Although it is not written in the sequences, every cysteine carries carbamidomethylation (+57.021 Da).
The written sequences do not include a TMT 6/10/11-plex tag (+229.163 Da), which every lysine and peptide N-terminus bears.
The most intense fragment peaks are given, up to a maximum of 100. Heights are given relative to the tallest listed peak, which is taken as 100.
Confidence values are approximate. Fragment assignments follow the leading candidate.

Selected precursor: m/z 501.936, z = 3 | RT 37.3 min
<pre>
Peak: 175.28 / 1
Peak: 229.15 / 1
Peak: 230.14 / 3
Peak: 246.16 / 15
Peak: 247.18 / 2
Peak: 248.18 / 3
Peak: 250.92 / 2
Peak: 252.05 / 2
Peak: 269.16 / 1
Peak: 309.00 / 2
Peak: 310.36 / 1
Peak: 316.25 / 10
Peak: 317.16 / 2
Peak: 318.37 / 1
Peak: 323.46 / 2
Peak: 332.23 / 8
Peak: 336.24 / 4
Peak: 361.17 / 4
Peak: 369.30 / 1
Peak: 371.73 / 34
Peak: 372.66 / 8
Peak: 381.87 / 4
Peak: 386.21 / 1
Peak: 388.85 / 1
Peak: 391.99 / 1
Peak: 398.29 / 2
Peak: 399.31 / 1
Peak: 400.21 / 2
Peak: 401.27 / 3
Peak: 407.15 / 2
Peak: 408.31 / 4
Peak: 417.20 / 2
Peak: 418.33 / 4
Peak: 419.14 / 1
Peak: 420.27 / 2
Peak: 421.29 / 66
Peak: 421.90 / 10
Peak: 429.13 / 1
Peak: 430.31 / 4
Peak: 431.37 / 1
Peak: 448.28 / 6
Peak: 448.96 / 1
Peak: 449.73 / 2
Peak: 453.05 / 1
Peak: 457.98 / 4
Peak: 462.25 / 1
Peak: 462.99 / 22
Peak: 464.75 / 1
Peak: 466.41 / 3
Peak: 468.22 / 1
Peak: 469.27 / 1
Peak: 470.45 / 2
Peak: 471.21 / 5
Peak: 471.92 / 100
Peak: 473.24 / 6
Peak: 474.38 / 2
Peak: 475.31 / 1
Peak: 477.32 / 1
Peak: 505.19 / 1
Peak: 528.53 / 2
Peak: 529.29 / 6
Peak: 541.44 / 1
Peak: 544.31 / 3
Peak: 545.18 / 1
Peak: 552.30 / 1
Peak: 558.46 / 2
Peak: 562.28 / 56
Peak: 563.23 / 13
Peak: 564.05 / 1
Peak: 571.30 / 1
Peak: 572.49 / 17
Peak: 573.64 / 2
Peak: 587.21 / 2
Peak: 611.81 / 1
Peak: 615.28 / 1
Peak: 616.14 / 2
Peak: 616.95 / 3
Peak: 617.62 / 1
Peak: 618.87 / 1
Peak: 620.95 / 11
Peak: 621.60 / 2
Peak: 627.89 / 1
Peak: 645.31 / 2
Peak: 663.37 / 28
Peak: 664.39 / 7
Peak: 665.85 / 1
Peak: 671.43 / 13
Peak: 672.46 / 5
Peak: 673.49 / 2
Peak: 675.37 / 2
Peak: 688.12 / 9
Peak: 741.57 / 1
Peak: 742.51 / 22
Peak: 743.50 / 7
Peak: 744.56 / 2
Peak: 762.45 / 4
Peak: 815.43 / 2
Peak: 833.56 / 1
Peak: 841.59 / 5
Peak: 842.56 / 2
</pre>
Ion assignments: 246.16: y2 +AR, 361.17: y3 +D, 448.28: y4 +S, 562.28: y6 +GG, 663.37: y7 +T, 332.23: y7++, 762.45: y8 +V, 381.87: y8++, 671.43: b5, 742.51: b6 +A, 371.73: b6++, 841.59: b7 +V, 421.29: b7++, 471.92: b8++ +T, 645.31: y7-H2O, 462.99: b8-H2O++, 620.95: b12-H2O++, 572.49: b11++ or b4, 563.23: y6 iso1, 664.39: y7 iso1, 672.46: b5 iso1, 743.50: b6 iso1, 842.56: b7 iso1
Interpretation: AEAAVAVTGGSDAR, 0.99
Monoisotopic mass: 1502.7892 Da
Explained intensity: 71%
Protein match: Formate/nitrite transporter (PECAL_4P16880, A0A8J2WZZ1)
Position in protein: 36-49
Taxon: Pelagomonas calceolata
Order taken from the database: A1-V5, A13-R14

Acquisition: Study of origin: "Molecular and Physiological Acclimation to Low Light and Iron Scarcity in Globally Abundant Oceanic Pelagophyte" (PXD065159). Biological source: Pelagomonas calceolata. Conditions of this sample: strain: CCMP1756; material: cells; medium: Aquil synthetic seawater; mixed conditions: iron replete, deplete and resupply at high and low light, day and night, plus pooled reference; fraction: 3. The proteins had been digested by trypsin. MS/MS on LTQ Orbitrap Velos, fragmentation by CID. Expect fragment mass errors of up to 0.5 m/z.